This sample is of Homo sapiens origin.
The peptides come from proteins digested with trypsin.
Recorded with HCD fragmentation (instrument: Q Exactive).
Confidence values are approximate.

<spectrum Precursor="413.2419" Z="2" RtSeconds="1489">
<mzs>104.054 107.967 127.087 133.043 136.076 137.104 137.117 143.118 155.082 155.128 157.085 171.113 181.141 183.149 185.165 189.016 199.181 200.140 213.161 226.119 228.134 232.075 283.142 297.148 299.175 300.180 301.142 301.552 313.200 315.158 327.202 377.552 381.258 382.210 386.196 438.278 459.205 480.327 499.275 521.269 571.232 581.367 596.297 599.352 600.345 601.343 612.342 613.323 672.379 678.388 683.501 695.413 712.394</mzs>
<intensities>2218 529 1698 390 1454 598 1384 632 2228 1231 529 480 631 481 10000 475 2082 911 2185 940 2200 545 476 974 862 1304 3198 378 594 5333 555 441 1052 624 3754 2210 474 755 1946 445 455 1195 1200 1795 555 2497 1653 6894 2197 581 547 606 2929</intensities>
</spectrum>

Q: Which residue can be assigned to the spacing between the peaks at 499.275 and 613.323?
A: Observed difference: 114.048. Matching residue: asparagine (N). Residue mass: 114.043.

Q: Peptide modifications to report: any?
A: Yes. On the peptide: carbamidomethylation on C6 and a heavy SILAC label on K7.

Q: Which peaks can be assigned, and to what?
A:
| m/z | ion |
|---|---|
| 133.043 | C(cam) immonium |
| 137.117 | y1-18 |
| 155.128 | y1 |
| 185.165 | a2 |
| 200.140 | internal-NL-28 |
| 213.161 | b2 |
| 228.134 | internal-NL |
| 232.075 | internal-AC[Carbamidomethyl] |
| 297.148 | y2-18 |
| 315.158 | y2 |
| 327.202 | b3 |
| 386.196 | y3 |
| 459.205 | internal-NLAC[Carbamidomethyl] |
| 499.275 | y4 |
| 596.297 | y5-17 |
| 613.323 | y5 |
| 712.394 | y6 |

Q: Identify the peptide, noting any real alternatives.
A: IVNLAC[Carbamidomethyl]K[Label:13C(6)15N(2)] (0.99)

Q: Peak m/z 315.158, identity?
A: At m/z 315.158 the ion is y2, which denotes the last 2 residues (CK), charge 1+.